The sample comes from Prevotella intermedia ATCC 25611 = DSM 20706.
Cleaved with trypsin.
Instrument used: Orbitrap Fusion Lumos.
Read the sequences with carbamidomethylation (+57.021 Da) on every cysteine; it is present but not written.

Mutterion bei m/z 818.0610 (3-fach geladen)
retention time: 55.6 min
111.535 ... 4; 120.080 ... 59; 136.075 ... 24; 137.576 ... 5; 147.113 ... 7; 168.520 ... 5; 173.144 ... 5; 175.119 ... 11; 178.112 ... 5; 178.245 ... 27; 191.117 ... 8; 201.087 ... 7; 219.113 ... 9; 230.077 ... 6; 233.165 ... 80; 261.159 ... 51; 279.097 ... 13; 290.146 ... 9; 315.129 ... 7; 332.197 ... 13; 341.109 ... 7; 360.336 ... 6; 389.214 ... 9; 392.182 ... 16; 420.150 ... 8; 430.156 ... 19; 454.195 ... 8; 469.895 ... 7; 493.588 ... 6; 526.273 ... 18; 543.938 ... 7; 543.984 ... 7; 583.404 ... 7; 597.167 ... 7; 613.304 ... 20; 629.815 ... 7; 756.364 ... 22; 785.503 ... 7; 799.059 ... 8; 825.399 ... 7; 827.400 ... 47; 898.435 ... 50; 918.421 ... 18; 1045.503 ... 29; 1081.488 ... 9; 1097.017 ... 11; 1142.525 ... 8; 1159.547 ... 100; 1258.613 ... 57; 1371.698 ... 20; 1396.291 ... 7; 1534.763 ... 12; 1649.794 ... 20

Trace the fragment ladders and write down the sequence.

With m/z 818.0610 and charge 3+, the precursor has a neutral mass of 2451.161 Da.

y series | from C-terminus | start H2O + H+ (19.018):
y1 175.119: +156.101 = R
y2 290.146: +115.027 = D
y3 389.214: +99.068 = V
y4 526.273: +137.059 = H
y5 613.304: +87.031 = S
y6 756.364: +143.060 = E(+14.02)
y7 827.400: +71.036 = A
y8 898.435: +71.035 = A
y9 1045.503: +147.068 = F
y10 1159.547: +114.044 = N
y11 1258.613: +99.066 = V
y12 1371.698: +113.085 = L/I
y13 1534.763: +163.065 = Y
y14 1649.794: +115.031 = D
From the end of the y ladder to the whole peptide (MH+): 802.37 = a gap (residues unknown)

b series, read from the N-terminus, beginning at a proton (1.007):
b2 261.159: +260.152 = perhaps F + L/I (order unknown)
b3 332.197: +71.038 = A
b ion 918.421: +586.224 = a gap (residues unknown)
b ion 1081.488: +163.067 = Y

Between the cleavages of b 332.197 and y 1649.794, by the precursor mass: 471.18 = a gap (residues unknown)

Reading, N- to C-terminus: {260.152}A{471.18}DYLVNFAAE[Methyl]SHVDR (unresolved stretches are given as masses). I and L are not distinguished.

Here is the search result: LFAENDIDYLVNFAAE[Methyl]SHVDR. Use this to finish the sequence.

260.152 = LF (calculated 260.152)
471.18 = ENDI (calculated 471.197)
Peptide mass: 2451.171 Da (calculated).

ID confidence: 90%
Fragment matches: 120.080 = imm F; 136.075 = imm Y; 175.119 = y1; 191.117 = internal FA-28; 201.087 = internal AE; 219.113 = internal FA; 230.077 = internal ND; 233.165 = a2; 261.159 = b2; 279.097 = internal DY; 290.146 = y2; 315.129 = internal AEN; 332.197 = b3; 389.214 = y3; 392.182 = internal IDY; 430.156 = internal AEND; 526.273 = y4; 613.304 = y5; 629.815 = y11^2; 756.364 = y6; 825.399 = y14^2; 827.400 = y7; 898.435 = y8; 918.421 = b8; 1045.503 = y9; 1081.488 = b9; 1142.525 = y10-17; 1159.547 = y10; 1258.613 = y11; 1371.698 = y12; 1534.763 = y13; 1649.794 = y14